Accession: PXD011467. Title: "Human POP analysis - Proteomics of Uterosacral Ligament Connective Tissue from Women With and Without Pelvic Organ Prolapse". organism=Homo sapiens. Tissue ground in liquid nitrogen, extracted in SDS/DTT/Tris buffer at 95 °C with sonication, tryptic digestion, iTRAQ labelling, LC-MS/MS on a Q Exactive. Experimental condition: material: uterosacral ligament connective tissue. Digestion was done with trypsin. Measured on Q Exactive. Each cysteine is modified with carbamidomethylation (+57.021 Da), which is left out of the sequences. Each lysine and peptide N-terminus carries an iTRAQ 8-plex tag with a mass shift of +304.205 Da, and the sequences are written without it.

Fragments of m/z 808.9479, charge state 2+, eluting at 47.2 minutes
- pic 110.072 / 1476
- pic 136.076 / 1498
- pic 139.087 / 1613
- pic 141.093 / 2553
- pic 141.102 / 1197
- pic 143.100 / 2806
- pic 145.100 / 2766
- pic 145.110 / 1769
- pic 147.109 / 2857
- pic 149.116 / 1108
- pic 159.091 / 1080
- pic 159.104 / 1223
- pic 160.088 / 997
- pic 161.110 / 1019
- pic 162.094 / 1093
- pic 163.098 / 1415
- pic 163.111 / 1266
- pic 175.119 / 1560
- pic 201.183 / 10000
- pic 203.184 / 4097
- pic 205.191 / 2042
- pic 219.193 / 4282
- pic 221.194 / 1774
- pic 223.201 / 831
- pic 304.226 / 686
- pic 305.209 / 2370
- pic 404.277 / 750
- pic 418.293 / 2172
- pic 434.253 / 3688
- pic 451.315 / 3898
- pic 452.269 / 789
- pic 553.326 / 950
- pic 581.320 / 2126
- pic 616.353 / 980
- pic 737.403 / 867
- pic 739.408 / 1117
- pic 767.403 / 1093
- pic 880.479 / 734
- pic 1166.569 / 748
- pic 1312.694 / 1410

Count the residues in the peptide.
Residue count: 8.

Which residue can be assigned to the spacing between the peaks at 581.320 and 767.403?
The two peaks differ by 186.083; this matches tryptophan (W), residue mass 186.079.

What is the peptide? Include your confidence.
EFWLGNDK (firm, 98%)

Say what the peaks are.
y_1 451.315 | b_1 434.253 | tag ion 305.209 | b_2 581.320 | a_3 739.408 | b_3 767.403 | imm W 159.091 | a_2 553.326 | y_4 737.403 | b_7 1166.569 | b_4 880.479